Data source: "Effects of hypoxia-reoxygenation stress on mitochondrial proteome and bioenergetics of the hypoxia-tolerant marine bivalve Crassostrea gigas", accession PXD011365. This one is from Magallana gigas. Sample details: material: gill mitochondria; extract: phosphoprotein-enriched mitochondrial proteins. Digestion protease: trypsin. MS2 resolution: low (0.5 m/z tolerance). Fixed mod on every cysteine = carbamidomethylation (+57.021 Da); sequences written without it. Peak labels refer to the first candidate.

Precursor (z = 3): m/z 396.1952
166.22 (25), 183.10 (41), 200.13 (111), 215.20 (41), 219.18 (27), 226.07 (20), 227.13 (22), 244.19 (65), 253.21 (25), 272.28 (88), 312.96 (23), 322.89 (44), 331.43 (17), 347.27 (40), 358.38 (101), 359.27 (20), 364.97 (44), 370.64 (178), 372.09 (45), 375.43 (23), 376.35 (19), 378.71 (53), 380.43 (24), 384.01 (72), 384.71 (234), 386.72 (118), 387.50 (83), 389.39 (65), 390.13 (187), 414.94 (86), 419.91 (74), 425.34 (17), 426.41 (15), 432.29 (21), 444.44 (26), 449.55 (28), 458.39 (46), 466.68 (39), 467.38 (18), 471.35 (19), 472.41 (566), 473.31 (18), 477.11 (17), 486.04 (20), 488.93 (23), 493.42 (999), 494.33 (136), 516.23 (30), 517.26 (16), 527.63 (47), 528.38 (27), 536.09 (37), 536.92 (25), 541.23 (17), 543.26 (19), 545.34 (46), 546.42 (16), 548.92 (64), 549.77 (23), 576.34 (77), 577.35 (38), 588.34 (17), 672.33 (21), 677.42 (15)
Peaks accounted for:
y2: 272.28
y4: 516.23
y5++: 322.89
y6++: 358.38
y7++: 414.94
b2: 244.19
b7-H2O++: 384.71
y8++ or b4: 472.41
Candidates, best first: {"DQDLAKDEPR": 0.99}
Molecular formula: C48H79N15O20; Calculated mass: 1185.5626 Da; Mass error: +1.0 ppm; Intensity explained: 27%; Bond coverage: 6 of 9; Neutral mass: 1185.564 Da; Stretches of unproven order: D1-Q2, D7-E8, P9-R10